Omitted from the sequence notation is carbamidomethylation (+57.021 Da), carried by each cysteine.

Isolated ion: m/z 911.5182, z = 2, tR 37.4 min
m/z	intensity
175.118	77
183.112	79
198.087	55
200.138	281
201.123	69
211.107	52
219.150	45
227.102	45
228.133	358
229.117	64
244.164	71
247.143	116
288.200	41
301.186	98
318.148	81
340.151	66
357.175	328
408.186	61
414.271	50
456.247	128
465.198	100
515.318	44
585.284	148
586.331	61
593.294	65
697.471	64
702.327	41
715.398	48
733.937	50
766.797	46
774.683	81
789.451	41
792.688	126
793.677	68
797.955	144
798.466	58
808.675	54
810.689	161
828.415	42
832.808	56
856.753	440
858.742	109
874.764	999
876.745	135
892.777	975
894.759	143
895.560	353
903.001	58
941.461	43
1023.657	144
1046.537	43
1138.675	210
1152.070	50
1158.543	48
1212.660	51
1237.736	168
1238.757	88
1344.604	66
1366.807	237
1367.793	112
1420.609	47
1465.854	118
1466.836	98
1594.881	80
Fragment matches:
244.164	y2
301.186	y3
414.271	y4
515.318	y5
895.560	y9
1023.657	y10
1138.675	y11
1237.736	y12
1366.807	y13
1465.854	y14
1594.881	y15
797.955	y15^2+
228.133	b2
357.175	b3
456.247	b4
585.284	b5
789.451	y15-17^2+
211.107	b2-17
340.151	b3-17
200.138	a2
903.001	prec-17^2+
Putative IDs:
1) NIEVEVDKPLGLTLGPK (almost certain, 99%)
Precursor mass error: -1.6 ppm
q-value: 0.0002
Stretches of unproven order: N1-I2, P9-L12, P16-K17

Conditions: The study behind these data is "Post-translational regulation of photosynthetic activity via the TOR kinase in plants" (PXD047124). The biological material was derived from Nicotiana benthamiana. Conditions of this sample: material: leaf; treatment: AZD-8055 (TOR inhibitor); dose: 10 µM. Enzyme: trypsin. The instrument in this experiment was Q Exactive; ions were fragmented by HCD.